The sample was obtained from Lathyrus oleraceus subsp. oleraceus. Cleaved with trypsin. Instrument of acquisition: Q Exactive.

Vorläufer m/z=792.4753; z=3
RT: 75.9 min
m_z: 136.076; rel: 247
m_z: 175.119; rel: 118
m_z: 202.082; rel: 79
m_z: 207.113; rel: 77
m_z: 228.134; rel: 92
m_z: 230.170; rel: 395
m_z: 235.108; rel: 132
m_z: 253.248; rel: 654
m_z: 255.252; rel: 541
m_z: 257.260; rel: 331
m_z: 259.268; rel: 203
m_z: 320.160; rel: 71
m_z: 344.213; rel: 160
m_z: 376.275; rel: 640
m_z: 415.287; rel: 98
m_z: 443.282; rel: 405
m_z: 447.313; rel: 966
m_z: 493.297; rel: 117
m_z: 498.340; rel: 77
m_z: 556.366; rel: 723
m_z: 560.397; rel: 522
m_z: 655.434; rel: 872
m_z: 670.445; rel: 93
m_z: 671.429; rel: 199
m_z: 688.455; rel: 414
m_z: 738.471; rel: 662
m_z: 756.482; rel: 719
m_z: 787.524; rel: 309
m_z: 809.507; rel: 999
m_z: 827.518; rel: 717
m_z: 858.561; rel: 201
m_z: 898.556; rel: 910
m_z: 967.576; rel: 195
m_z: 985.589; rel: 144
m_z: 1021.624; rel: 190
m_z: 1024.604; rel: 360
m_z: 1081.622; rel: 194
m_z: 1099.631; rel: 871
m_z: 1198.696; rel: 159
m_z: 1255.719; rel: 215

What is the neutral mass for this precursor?
Using (m/z − 1.00728) × 3, the mass is 2374.404 Da.

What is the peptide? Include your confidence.
- (tmt)-NVLVTAASGGVGVYAVQLAK(tmt) (99%)

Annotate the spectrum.
ion	m/z
b6-H2O	809.51
y2	447.31
b7	898.56
b4	655.43
b10	1099.63
b3	556.37
b5	756.48
b6	827.52
b5-H2O	738.47
y1	376.28
y3	560.40
y4	688.46
b2	443.28
cleaved tag	230.17
b9-H2O	1024.60
y5	787.52
immonium Y	136.08
b12	1255.72
y6	858.56
y4-NH3	671.43
b8-H2O	967.58
b10-H2O	1081.62
y7	1021.62
b1	344.21
b11	1198.70
b8	985.59
YA internal	235.11
a2	415.29
y4-H2O	670.45
VQ internal	228.13
SGG internal	202.08
YA-CO internal	207.11
GVY internal	320.16

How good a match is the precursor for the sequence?
Expected m/z 792.4736; deviation +2.1 ppm.

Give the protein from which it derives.
Enoyl reductase (ER) domain-containing protein (KIW84_074707, A0A9D5A093, Pisum sativum), residues 159 to 178.